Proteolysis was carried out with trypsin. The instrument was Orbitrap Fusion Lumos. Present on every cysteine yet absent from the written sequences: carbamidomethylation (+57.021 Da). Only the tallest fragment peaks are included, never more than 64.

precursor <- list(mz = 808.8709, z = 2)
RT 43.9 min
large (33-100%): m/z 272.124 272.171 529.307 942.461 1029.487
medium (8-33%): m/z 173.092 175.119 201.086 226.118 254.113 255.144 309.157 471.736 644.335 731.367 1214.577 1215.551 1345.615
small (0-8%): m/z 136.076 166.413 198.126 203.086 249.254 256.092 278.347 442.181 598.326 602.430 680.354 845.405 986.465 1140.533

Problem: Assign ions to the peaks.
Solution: 942.461 is y9, 529.307 is y5, 1029.487 is y10, 272.171 is y2, 272.124 is b3, 1214.577 is y12, 201.086 is b2, 644.335 is y6, 175.119 is y1, 731.367 is y7, 255.144 is y2-NH3, 254.113 is b3-H2O, 173.092 is a2, 1345.615 is y13, 471.736 is y9++, 1140.533 is y11-NH3, 203.086 is int(AM), 845.405 is y8

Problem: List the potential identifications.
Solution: EAAMGQSPNSN[Deamidated]SAVPR (0.99)

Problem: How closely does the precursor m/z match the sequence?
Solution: Taking 808.8703 as the calculated m/z, the error equals +0.7 ppm.